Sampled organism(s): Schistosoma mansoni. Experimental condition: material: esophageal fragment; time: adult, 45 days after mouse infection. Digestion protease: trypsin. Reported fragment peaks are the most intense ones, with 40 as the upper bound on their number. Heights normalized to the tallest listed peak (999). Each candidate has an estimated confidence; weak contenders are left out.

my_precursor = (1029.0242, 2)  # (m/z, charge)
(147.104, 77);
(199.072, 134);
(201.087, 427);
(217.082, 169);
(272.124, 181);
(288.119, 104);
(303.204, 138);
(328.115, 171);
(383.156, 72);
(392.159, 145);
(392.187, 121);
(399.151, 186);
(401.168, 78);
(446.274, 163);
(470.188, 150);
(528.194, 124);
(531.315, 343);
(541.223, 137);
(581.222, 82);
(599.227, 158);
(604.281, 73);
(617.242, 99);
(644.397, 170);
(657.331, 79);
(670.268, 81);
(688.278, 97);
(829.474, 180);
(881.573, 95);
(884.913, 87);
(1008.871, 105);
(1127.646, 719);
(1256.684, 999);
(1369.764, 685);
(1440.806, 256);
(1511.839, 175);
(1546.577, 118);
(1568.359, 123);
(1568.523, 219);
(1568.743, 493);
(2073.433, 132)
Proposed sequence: ESEAEAAIEGLQNAILDGVK - 0.99
Monoisotopic mass: 2056.0324 Da | Share of listed intensity explained: 70% | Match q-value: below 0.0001 | Neutral mass: 2056.034 Da | Order taken from the database: E1-S2, E3-E5, G10-Q12, N13-A14, L16-D17, G18-K20
Annotated peaks: 199.072 is b(2)-H2O | 201.087 is int EA | 217.082 is b(2) | 272.124 is int AEA | 288.119 is int SEA | 303.204 is y(3) | 328.115 is b(3)-H2O | 399.151 is b(4)-H2O | 401.168 is int EAEA | 528.194 is b(5)-H2O | 531.315 is y(5) | 599.227 is b(6)-H2O | 617.242 is b(6) | 644.397 is y(6) | 670.268 is b(7)-H2O | 688.278 is b(7) | 829.474 is y(8) | 1127.646 is y(11) | 1256.684 is y(12) | 1369.764 is y(13) | 1440.806 is y(14) | 1511.839 is y(15)